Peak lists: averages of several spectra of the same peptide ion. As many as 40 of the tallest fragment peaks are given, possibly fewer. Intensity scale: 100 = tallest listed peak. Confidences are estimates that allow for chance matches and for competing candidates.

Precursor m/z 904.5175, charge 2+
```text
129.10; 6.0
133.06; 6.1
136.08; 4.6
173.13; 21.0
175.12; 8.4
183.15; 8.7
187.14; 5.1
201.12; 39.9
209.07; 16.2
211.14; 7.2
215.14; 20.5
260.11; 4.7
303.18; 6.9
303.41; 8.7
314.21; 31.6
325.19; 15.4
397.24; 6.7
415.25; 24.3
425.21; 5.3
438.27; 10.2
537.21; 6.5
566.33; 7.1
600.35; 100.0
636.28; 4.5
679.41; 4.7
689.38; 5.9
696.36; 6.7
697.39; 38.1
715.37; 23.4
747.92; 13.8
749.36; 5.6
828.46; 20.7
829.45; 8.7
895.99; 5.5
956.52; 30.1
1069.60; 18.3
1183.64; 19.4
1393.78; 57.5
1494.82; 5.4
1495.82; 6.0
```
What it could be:
#1 SLLTPLNLQIDPSIQR	very high
Chemical formula: C80H138N22O25
Calculated mass: 1807.0203 Da
Bonds covered: 11 of 15
Residues whose order the peaks leave open: S1-L2, P5-L6, P12-I14
Interpreted peaks: {"y1": 175.12, "y2": 303.18, "y5": 600.35, "y6": 715.37, "y7": 828.46, "y8": 956.52, "y9": 1069.60, "y10": 1183.64, "y12": 1393.78, "y12^2+": 697.39, "y13": 1494.82, "y13^2+": 747.92, "b2": 201.12, "b3": 314.21, "b4": 415.25, "b4-18": 397.24, "a2": 173.13, "internal PL-28": 183.15, "internal LT-28": 187.14, "internal PL": 211.14, "internal LT": 215.14, "internal PLN": 325.19, "internal PLNL": 438.27, "internal PLNLQ": 566.33, "internal PLNLQI": 679.41, "y7 isotope": 829.45, "y13 isotope": 1495.82}

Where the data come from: Organism(s): Escherichia coli. Fragmented using HCD.